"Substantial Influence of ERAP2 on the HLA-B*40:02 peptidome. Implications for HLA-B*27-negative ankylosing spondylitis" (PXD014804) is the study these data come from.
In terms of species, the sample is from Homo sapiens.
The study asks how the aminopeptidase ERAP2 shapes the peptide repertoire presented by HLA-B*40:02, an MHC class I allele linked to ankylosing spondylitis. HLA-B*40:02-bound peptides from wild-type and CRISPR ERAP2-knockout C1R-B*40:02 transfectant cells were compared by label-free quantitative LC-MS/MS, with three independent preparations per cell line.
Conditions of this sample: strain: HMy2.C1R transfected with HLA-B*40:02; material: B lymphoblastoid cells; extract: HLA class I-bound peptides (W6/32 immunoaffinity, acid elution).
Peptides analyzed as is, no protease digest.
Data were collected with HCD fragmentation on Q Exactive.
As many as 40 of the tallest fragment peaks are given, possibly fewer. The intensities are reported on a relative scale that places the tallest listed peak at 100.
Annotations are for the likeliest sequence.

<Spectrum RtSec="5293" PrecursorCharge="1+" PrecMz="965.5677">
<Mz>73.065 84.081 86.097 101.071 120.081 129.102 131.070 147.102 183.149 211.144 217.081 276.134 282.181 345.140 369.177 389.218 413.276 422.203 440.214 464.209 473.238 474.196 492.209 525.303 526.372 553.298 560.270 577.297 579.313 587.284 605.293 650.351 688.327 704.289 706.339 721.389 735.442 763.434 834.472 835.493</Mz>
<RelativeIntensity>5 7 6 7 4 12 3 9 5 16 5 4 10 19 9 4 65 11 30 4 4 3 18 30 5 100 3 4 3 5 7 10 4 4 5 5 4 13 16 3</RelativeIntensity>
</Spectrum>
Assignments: 413.28 = y4 | 369.18 = b3 | 440.21 = b4 | 553.30 = b5 | 650.35 = b6 | 763.43 = b7 | 834.47 = b8 | 422.20 = b4-H2O | 525.30 = a5 | 735.44 = a7 | 183.15 = int(IP-CO) | 211.14 = int(IP) | 282.18 = int(AIP) | 84.08 = immonium K-NH3 | 86.10 = immonium L/I | 101.07 = immonium Q
Rank 1: (-17.03)-QEKAIPLAL - confident, 99%
Mass error: +1.1 ppm; Matched intensity: 70%; Bonds covered: 6 of 8; Observed mass: 964.560 Da; Order not shown by the fragments: Q1-K3
Likely interfering peptide: SEQFLTEL (1+), giving 217.08 = b2 | 345.14 = b3 | 492.21 = b4 | 605.29 = b5 | 706.34 = b6